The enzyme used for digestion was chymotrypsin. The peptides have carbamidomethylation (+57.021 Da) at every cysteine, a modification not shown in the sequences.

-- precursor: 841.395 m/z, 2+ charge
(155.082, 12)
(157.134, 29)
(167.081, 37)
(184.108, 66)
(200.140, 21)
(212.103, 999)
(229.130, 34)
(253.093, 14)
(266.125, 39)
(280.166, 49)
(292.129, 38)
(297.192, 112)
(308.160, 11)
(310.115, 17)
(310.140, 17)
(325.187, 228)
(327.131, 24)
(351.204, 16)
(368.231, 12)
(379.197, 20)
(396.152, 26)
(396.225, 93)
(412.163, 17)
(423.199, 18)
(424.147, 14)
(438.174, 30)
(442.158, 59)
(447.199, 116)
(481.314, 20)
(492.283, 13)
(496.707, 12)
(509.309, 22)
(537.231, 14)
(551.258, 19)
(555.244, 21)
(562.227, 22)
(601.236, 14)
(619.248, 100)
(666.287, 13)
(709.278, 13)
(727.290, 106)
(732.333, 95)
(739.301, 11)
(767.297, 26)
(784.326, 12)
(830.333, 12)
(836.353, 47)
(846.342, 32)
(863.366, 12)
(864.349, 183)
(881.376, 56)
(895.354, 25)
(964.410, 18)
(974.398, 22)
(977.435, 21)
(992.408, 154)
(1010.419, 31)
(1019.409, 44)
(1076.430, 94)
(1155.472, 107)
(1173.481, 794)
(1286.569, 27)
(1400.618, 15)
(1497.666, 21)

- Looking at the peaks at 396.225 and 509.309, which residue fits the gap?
  The two peaks differ by 113.084; this matches leucine or isoleucine (L/I), residue mass 113.084.

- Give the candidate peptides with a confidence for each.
  ALPNIPGGDDIGDHQY
Match confidence: confident, 99%
Other contenders: nothing close

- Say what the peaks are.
  y2 310.140; y3 447.199; y4 562.227; y5 619.248; y6 732.333; y9 1019.409; y10 1076.430; y11 1173.481; y12 1286.569; y13 1400.618; y14 1497.666; b4 396.225; b5 509.309; y2-H2O 292.129; y5-H2O 601.236; y7-NH3 830.333; y11-H2O 1155.472; b4-NH3 379.197; b5-NH3 492.283; a2 157.134; a4 368.231; a5 481.314; PGG internal 212.103; GDH internal 310.115; LPN internal 325.187; PGGD internal 327.131; IGDH internal 423.199; GDHQ internal 438.174; PGGDD internal 442.158; PGGDDI internal 555.244

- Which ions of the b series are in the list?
  b4 and b5.

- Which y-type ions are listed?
  y2, y3, y4, y5, y6, y9, y10, y11, y12, y13 and y14.